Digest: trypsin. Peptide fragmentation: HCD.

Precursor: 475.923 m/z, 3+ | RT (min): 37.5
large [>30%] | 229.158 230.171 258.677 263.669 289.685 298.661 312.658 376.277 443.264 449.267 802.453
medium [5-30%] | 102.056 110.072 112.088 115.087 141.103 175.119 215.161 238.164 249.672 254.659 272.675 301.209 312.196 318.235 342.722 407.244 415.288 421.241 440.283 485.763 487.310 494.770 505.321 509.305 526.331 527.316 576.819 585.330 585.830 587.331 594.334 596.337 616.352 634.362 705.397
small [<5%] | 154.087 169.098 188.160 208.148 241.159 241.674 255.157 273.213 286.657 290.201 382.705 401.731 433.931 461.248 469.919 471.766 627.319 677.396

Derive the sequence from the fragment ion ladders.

Precursor: m/z 475.923; charge: 3+; neutral mass: 1424.747 Da.

y ladder, starting at 19.018 for water plus a proton, read from the C-terminus:
y1 376.277: +357.259 = K(+229.16)
y2 505.321: +129.044 = E
y3 634.362: +129.041 = E
y4 705.397: +71.035 = A
y5 802.453: +97.056 = P
Gap from the last y ion to MH+: 623.30 = a gap, left open

Combined: <623.30>PAEEK[+229.1629]. These steps give only the mass of each gap.

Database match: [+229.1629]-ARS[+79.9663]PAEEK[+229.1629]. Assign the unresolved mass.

[+229.1629]-ARS[+79.9663] weighs 623.300, for the gap of 623.30.
Its calculated mass is 1424.743 Da, and the precursor gives 1424.747.

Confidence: very high, 99%
Peaks accounted for: 102.06 immonium E; 112.09 immonium R-NH3; 141.10 internal PA-CO; 169.10 internal PA; 229.16 b2++; 230.17 tag ion; 263.67 b3-H3PO4++; 273.21 a1; 301.21 b1; 312.20 b4-H3PO4++; 312.66 b3++; 376.28 y1; 401.73 y5++; 440.28 b2-NH3; 443.26 precursor-H3PO4+++; 469.92 precursor-H2O+++; 487.31 y2-H2O; 505.32 y2; 526.33 b3-H3PO4; 616.35 y3-H2O; 634.36 y3; 705.40 y4; 802.45 y5